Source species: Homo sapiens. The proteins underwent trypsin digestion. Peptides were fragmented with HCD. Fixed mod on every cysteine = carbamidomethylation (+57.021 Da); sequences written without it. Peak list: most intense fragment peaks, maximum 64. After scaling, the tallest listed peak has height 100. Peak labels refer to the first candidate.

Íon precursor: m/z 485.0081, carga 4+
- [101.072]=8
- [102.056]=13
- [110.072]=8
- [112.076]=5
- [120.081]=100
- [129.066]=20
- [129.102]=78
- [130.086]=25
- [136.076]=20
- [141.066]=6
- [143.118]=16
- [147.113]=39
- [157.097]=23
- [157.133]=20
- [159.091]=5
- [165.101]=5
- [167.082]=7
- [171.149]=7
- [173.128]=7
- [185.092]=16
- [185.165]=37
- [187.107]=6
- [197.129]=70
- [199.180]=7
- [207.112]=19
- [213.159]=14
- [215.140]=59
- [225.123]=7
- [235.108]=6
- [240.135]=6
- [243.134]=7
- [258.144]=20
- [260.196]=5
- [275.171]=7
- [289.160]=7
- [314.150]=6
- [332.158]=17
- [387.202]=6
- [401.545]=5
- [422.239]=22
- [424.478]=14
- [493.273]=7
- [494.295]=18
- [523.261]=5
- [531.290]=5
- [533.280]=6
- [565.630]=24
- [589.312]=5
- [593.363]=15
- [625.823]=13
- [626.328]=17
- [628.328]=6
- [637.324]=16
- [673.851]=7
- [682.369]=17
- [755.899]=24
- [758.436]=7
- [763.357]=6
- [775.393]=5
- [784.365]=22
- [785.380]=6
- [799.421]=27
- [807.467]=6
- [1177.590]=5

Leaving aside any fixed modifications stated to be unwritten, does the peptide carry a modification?
No modifications to list.

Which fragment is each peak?
y1 +K = 147.113; y2 +Q = 275.171; y3 +F = 422.239; y4 +A = 493.273; y11^2+ = 625.823; y12^2+ +L = 682.369; y13^2+ +F = 755.899; y14^2+ +S = 799.421; y15^3+ +P = 565.630; y15^4+ = 424.478; b2 +EL = 243.134; y1-H2O = 129.102; y1-NH3 = 130.086; y2-NH3 = 258.144; y12-NH3^2+ = 673.851; b2-H2O = 225.123; a1 = 102.056; a2 = 215.140; internal PS-CO = 157.097; internal PS-H2O = 167.082; internal PS = 185.092; internal SF-CO = 207.112; internal SF = 235.108; internal PSF-H2O = 314.150; internal PSF = 332.158; imm. Q = 101.072; imm. F = 120.081; y11^2+ isotope = 626.328

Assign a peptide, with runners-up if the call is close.
  ELPSFLGKRTDEAAFQK (0.99)